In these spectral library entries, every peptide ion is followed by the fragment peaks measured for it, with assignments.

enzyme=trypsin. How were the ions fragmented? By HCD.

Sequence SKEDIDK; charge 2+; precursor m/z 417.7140
84.080 ... 15 [immonium K-NH3]
86.096 ... 9 [immonium L/I]
108.572 ... 4
129.082 ... 7
129.101 ... 100 [y(1)-H2O]
130.085 ... 16 [y(1)-NH3]
136.074 ... 4
147.112 ... 37 [y(1)]
151.821 ... 4
171.112 ... 8
173.126 ... 12
175.084 ... 4
175.117 ... 26
178.257 ... 6
198.121 ... 8 [b(2)-H2O]
199.108 ... 4 [b(2)-NH3]
201.124 ... 10
202.512 ... 4
204.132 ... 7
216.133 ... 14 [b(2)]
218.148 ... 17
226.119 ... 8
244.128 ... 5 [y(2)-H2O]
245.075 ... 6 [int ED]
262.138 ... 29 [y(2)]
262.191 ... 5
292.122 ... 4
327.166 ... 6 [b(3)-H2O]
345.173 ... 8 [b(3)]
346.980 ... 9
365.686 ... 9 [y(6)-NH3++]
374.200 ... 12 [y(6)++]
374.694 ... 6
375.220 ... 13 [y(3)]
399.235 ... 7
399.737 ... 12
400.231 ... 21
400.352 ... 4
410.703 ... 5
460.201 ... 7 [b(4)]
490.247 ... 9 [y(4)]
601.284 ... 19 [y(5)-H2O]
602.279 ... 5
619.292 ... 46 [y(5)]
Match probability: 99%

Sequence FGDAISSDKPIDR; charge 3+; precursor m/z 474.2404
120.080 ... 92 [immonium F]
129.102 ... 59
130.086 ... 16
136.075 ... 68
143.081 ... 19
146.063 ... 12
147.113 ... 21
156.076 ... 14
157.133 ... 51
159.091 ... 14
161.091 ... 16
171.076 ... 12
171.113 ... 13
175.118 ... 100 [y(1)]
177.101 ... 16 [a(2)]
178.249 ... 29
178.266 ... 20
185.128 ... 15
197.128 ... 16
199.180 ... 14
201.123 ... 17
205.097 ... 13 [b(2)]
228.132 ... 15
233.164 ... 14
244.092 ... 27 [int GDA]
244.165 ... 18
246.155 ... 66
249.159 ... 34
263.023 ... 13
284.165 ... 15
305.045 ... 49
317.192 ... 18
320.127 ... 20 [b(3)]
402.721 ... 19
403.228 ... 23 [y(3)]
420.162 ... 22
420.664 ... 28
433.734 ... 13
445.665 ... 20
459.236 ... 29 [y(8)++]
480.257 ... 25
500.280 ... 38 [y(4)]
515.775 ... 24 [y(9)++]
530.277 ... 21
551.297 ... 16 [y(10)++]
551.801 ... 23
558.183 ... 17
559.198 ... 18
578.295 ... 14
599.277 ... 13
608.810 ... 25 [y(11)++]
628.374 ... 30 [y(5)]
637.323 ... 80 [y(12)++]
642.321 ... 37
646.351 ... 22
673.218 ... 14
757.360 ... 17
762.344 ... 29
775.391 ... 26
804.428 ... 30
805.450 ... 15
830.434 ... 15 [y(7)]
831.425 ... 19
917.465 ... 58 [y(8)]
Match probability: 99%

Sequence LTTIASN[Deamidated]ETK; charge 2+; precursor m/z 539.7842
84.080 ... 6 [immonium K-NH3]
86.096 ... 31 [immonium L/I]
98.059 ... 5
101.071 ... 4
110.071 ... 8
120.050 ... 5
126.237 ... 4
129.102 ... 17 [y(1)-H2O]
130.086 ... 5 [y(1)-NH3]
142.122 ... 9
147.112 ... 16 [y(1)]
169.133 ... 15
178.254 ... 20
185.091 ... 8
187.144 ... 73 [a(2)]
190.053 ... 9
197.128 ... 27 [b(2)-H2O]
215.139 ... 39 [b(2)]
226.117 ... 6
236.036 ... 5
248.161 ... 16 [y(2)]
252.171 ... 6
280.165 ... 11
298.176 ... 36 [b(3)-H2O]
300.063 ... 10
301.058 ... 10
365.251 ... 5
423.716 ... 11 [y(8)-H2O++]
465.233 ... 38
492.229 ... 6 [y(4)]
496.159 ... 5
500.257 ... 8
508.802 ... 7
521.774 ... 11
522.259 ... 9
530.771 ... 7
542.960 ... 4
579.262 ... 32 [y(5)]
632.293 ... 6 [y(6)-H2O]
650.299 ... 99 [y(6)]
717.425 ... 5
763.383 ... 41 [y(7)]
776.410 ... 5
821.381 ... 10
846.414 ... 6 [y(8)-H2O]
864.428 ... 100 [y(8)]
965.477 ... 28 [y(9)]
975.465 ... 7
Match probability: 95%